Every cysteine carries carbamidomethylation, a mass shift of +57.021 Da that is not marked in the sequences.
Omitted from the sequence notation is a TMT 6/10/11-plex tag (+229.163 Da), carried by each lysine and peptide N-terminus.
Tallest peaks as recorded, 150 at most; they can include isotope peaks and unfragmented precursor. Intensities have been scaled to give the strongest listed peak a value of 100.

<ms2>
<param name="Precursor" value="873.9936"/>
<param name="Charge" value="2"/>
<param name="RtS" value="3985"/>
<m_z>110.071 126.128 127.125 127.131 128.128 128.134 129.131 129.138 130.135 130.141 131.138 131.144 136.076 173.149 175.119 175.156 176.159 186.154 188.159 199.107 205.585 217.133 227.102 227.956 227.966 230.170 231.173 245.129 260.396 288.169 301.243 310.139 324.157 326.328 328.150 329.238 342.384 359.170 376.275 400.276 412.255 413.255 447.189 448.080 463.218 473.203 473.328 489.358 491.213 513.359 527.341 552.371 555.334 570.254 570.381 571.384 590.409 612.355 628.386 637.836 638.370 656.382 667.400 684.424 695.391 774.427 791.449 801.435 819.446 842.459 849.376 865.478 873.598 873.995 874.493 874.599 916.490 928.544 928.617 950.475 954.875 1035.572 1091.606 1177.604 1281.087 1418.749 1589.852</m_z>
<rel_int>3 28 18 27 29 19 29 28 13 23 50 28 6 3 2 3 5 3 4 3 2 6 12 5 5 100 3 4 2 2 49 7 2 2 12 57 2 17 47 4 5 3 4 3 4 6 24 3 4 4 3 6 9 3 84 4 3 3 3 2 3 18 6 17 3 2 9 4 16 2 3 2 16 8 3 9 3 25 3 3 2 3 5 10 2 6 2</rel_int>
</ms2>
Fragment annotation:
ion	m/z
y1+	376.275
y2+	473.328
y3+	570.381
y4+	684.424
y6+	928.544
y7+	1091.606
y10+	1418.749
b1+	329.238
b3+	555.334
b4+	656.382
b5+	819.446
b6+	916.490
b8+	1177.604
y3-H2O+	552.371
y4-NH3+	667.400
b4-H2O+	638.370
b5-H2O+	801.435
a1+	301.243
a3+	527.341
a4+	628.386
a5+	791.449
parent-NH3++	865.478
parent++	873.995
PE-CO internal	199.107
PF-CO internal	217.133
PE internal	227.102
PF internal	245.129
PET-H2O internal	310.139
PET internal	328.150
PFN internal	359.170
PETY internal	491.213
imm(Y)	136.076
whole tag	230.170
tag reporter	126.128
tag reporter	127.125
tag reporter	127.131
tag reporter	128.128
tag reporter	128.134
tag reporter	129.131
tag reporter	129.138
tag reporter	130.135
tag reporter	130.141
tag reporter	131.138
tag reporter	131.144
whole tag M+1	231.173
y3+ M+1	571.384
parent++ M+1	874.493
Top candidate: VPETYPFNPPK (confidence 99%)
Modifications: only the fixed ones
Monoisotopic mass: 1745.9758 Da
Precursor mass error: -1.8 ppm
Neutral mass: 1745.973 Da

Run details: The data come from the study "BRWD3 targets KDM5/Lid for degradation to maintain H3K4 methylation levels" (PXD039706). The analysed material came from Drosophila melanogaster. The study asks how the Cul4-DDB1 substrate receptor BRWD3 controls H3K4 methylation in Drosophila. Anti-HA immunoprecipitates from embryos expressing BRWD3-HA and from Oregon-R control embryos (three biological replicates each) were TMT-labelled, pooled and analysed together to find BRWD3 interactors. Experimental condition: material: embryos; time: 18-24 h after egg laying; extract: anti-HA immunoprecipitation; mixed conditions: BRWD3-HA IP and Oregon-R control IP, 3 replicates each. Protein digestion was performed with trypsin. Acquisition: HCD on Orbitrap Fusion.